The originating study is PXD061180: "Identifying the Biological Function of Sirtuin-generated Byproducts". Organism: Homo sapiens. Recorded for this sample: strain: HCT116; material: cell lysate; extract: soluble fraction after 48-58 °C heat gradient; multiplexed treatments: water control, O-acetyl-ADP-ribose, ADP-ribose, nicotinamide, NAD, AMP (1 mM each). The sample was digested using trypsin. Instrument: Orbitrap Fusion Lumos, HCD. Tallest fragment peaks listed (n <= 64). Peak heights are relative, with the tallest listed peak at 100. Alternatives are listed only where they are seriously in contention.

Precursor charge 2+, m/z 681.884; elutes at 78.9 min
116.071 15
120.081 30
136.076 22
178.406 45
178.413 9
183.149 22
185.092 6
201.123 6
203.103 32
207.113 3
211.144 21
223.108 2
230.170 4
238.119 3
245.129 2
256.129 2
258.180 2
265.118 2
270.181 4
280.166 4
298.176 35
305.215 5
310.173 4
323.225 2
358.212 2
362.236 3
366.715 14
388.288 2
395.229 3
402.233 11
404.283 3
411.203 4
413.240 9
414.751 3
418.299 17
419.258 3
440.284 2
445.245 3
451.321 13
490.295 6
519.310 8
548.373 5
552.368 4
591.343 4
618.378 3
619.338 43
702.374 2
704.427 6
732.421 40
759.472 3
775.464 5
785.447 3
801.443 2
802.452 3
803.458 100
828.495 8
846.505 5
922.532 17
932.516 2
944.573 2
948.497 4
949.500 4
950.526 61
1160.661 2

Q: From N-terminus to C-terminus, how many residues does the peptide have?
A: The peptide is 10 residues long.

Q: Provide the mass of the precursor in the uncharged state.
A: Multiplying (m/z − 1.00728) by 2 gives a neutral mass of 1361.753 Da.

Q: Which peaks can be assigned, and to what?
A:
y1	116.071
y2	203.103
y4	413.240
b1	362.236
b2	490.295
b3	619.338
b4	732.421
b5	803.458
b6	950.526
b8	1160.661
y2-H2O	185.092
y3-H2O	298.176
y4-H2O	395.229
b5-H2O	785.447
b6-H2O	932.516
a3	591.343
a4	704.427
a5	775.464
a6	922.532
internal PL-CO	183.149
internal LS	201.123
internal PL	211.144
internal FP	245.129
internal FPL	358.212
internal FPLS	445.245
imm(F)	120.081
intact tag	305.215

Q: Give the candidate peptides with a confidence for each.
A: [+304.2071]-GQELAFPLSP (0.99)

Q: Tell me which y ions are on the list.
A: y1, y2 and y4.

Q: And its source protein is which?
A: Elongation factor 1-gamma (EEF1G, P26641), residues 379 to 388.

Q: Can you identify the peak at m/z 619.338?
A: mz=619.338; ion=b3; description=the first 3 residues (GQE), charge 1+